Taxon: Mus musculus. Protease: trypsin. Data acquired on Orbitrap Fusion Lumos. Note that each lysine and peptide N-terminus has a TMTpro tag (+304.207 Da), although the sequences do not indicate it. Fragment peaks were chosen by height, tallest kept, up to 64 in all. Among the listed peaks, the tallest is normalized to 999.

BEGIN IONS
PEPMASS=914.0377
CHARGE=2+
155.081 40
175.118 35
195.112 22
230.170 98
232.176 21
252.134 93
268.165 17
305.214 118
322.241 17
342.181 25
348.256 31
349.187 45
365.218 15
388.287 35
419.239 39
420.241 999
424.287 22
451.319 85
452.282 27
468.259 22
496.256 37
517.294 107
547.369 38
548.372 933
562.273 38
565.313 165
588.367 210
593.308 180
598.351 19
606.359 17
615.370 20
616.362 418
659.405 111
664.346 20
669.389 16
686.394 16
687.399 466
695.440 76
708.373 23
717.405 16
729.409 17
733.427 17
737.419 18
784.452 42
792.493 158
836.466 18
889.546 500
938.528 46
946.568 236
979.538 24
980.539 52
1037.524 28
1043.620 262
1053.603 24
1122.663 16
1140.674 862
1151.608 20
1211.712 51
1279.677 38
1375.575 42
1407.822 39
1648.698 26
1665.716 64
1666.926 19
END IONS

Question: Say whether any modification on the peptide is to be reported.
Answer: No modifications to list.

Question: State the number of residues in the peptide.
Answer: It contains 12 residues.

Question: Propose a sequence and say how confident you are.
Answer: DPVAPPGPPFPK
Confidence: high, 99%

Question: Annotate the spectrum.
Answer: 420.24: b1; 548.37: y2; 1140.67: y8; 889.55: y5; 687.40: b4; 616.36: b3; 1043.62: y7; 946.57: y6; 588.37: a3; 593.31: internal PPGPPF; 792.49: y4; 305.21: tag ion; 659.41: a4; 517.29: b2; 252.13: internal PPG; 451.32: y1; 695.44: y3; 1211.71: y9; 938.53: b7; 349.19: internal PPGP; 784.45: b5; 155.08: internal PG; 1407.82: y11; 496.26: internal PGPPF; 342.18: internal PPF; 195.11: internal PP; 598.35: b3-H2O; 268.17: internal PVA; 606.36: y9++; 669.39: b4-H2O; 365.22: internal PVAP

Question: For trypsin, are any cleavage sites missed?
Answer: No.

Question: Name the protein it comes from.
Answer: Titin (Ttn, A2ASS6), residues 18206 to 18217.

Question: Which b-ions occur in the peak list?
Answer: b1, b2, b3, b4, b5 and b7.